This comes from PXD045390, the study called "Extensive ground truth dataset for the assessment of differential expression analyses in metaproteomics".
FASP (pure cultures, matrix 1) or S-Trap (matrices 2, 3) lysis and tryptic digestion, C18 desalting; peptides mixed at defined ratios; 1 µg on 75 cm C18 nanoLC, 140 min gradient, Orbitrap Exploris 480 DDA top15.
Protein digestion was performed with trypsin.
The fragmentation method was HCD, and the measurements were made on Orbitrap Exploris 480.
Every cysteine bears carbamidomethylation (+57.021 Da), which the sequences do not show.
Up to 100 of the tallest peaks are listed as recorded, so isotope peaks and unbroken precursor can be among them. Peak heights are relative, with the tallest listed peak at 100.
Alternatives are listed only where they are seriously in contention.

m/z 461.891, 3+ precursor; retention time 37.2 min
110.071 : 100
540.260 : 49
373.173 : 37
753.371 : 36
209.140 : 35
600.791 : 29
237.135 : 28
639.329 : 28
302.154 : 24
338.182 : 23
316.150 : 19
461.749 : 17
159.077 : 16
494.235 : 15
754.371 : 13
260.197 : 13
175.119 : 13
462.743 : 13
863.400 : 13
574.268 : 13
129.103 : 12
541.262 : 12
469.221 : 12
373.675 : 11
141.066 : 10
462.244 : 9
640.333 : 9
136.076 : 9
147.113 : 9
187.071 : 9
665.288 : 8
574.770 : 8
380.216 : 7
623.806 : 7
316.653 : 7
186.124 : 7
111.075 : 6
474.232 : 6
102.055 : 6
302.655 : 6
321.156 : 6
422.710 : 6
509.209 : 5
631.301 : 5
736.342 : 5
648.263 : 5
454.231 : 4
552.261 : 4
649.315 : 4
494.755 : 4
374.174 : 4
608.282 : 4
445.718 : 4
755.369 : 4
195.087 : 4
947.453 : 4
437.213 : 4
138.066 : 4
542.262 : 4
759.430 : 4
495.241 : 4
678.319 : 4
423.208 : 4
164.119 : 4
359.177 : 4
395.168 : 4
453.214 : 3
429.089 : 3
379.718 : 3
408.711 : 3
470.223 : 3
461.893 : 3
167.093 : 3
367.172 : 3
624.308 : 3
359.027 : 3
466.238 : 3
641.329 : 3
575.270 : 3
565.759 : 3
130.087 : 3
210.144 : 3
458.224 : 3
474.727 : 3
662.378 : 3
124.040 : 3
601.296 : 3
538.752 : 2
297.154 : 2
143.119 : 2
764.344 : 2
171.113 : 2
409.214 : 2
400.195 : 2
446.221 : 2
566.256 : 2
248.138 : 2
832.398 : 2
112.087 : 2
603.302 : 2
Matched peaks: [(175.119, "y1"), (338.182, "y2"), (469.221, "y3"), (540.260, "y4"), (639.329, "y5"), (753.371, "y6"), (445.718, "y7++"), (947.453, "y8"), (474.232, "y8++"), (538.752, "y9++"), (574.268, "y10++"), (623.806, "y11++"), (237.135, "b2"), (437.213, "b4"), (494.235, "b5"), (631.301, "b6"), (316.150, "b6++"), (373.173, "b7++"), (422.710, "b8++"), (458.224, "b9++"), (321.156, "y2-NH3"), (736.342, "y6-NH3"), (565.759, "y10-NH3++"), (209.140, "a2"), (466.238, "a5"), (603.302, "a6"), (461.893, "prec+++"), (143.119, "internal VA-CO"), (159.077, "internal EG-CO"), (167.093, "internal GH-CO"), (171.113, "internal VA"), (187.071, "internal EG"), (195.087, "internal GH"), (302.154, "internal VAM"), (395.168, "internal AEGH"), (102.055, "Imm-E"), (110.071, "Imm-H"), (112.087, "Imm-R-NH3"), (136.076, "Imm-Y"), (111.075, "Imm-H iso1"), (210.144, "a2 iso1"), (316.653, "b6++ iso1"), (373.675, "b7++ iso1"), (374.174, "b7++ iso2"), (423.208, "b8++ iso1"), (446.221, "y7++ iso1"), (470.223, "y3 iso1"), (495.241, "b5 iso1"), (541.262, "y4 iso1"), (542.262, "y4 iso2"), (566.256, "y10-NH3++ iso1"), (574.770, "y10++ iso1"), (575.270, "y10++ iso2"), (624.308, "y11++ iso1"), (640.333, "y5 iso1"), (754.371, "y6 iso1"), (755.369, "y6 iso2")]
Likeliest peptide: HVAEGHNVAMYR
Reliability: secure
Molecular formula: C59H90N20O17S
Intensity explained: 72%
Backbone bonds with an ion: 11 of 11
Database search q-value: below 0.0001
Observed mass: 1382.651 Da
Order taken from the database: none